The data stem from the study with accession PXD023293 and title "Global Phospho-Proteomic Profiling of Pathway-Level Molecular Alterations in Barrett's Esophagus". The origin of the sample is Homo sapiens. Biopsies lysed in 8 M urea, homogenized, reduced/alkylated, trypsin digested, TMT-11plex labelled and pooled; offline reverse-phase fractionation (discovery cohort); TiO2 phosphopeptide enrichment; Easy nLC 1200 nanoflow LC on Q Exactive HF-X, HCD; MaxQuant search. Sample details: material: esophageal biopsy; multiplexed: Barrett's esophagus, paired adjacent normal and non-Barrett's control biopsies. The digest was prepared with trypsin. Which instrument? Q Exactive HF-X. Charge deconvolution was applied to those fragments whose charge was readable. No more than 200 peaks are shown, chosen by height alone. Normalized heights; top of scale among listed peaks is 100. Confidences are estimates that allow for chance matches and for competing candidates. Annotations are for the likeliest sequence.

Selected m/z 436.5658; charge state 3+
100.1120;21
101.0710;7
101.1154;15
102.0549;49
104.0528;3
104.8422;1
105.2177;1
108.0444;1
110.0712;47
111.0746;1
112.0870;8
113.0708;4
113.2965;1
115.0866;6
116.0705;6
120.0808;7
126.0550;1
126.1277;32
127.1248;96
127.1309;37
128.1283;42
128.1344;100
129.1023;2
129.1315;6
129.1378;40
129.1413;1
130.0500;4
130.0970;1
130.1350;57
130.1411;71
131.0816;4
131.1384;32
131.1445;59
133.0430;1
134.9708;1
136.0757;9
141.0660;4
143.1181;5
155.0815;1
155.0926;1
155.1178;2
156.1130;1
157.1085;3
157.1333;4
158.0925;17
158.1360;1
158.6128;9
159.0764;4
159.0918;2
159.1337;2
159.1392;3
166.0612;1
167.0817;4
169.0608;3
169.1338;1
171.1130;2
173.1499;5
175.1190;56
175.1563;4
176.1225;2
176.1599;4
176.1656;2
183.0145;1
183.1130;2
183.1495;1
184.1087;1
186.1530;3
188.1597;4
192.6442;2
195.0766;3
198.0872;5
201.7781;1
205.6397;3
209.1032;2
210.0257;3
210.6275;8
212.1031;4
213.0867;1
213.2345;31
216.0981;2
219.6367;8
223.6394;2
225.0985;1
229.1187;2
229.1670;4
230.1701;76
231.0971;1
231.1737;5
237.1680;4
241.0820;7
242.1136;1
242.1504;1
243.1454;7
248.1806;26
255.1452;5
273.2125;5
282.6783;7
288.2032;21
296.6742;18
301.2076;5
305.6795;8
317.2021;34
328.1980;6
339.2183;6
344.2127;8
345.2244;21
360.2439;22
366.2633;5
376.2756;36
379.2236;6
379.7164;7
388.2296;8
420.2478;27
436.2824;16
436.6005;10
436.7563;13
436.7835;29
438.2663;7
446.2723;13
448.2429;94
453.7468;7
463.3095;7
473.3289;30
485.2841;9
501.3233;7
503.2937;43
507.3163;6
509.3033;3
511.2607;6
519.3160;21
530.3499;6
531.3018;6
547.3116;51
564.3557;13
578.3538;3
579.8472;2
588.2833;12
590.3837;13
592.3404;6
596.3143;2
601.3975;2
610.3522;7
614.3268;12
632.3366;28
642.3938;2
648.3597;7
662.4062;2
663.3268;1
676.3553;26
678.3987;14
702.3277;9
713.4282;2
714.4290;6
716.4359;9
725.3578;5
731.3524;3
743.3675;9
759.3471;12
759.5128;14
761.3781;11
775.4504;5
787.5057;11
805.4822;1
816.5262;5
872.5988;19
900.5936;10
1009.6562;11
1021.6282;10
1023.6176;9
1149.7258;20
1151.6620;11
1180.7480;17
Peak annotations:
y1 +R 175.1190
y2 +L 288.2032
y3 +G 345.2244
y4 +T 446.2723
y4++ 223.6394
y5 +G 503.2937
y6 +E 632.3366
y7 +E 761.3781
b1 +[+229.1629]-S 317.2021
b2 +M 448.2429
b3 +V 547.3116
b4 +E 676.3553
y1-H2O 157.1085
y1-NH3 158.0925
y3-NH3 328.1980
y5-H2O 485.2841
y5-H2O++ 243.1454
y6-H2O 614.3268
y7-H2O 743.3675
a2 420.2478
a3 519.3160
a4 648.3597
int GTG-H2O 198.0872
int GTG 216.0981
imm E 102.0549
imm M 104.0528
imm R-NH3 112.0870
whole tag 230.1701
reporter ion 126.1277
reporter ion 127.1248
reporter ion 127.1309
reporter ion 128.1283
reporter ion 128.1344
reporter ion 129.1315
reporter ion 129.1378
reporter ion 129.1413
reporter ion 130.1350
reporter ion 130.1411
reporter ion 131.1384
reporter ion 131.1445
y1 M+1 176.1225
whole tag M+1 231.1737
First choice: [+229.1629]-SMVEEGTGLR - 0.99
PTMs: a TMT 6/10/11-plex tag on the N-terminus
Molecular formula: C51[13C]4H95N14[15N]O19S
Calculated mass: 1306.6754 Da
Precursor error: +0.1 ppm
Share of listed intensity explained: 58%
Bond coverage: 9 of 9
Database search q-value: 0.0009
Neutral mass: 1306.676 Da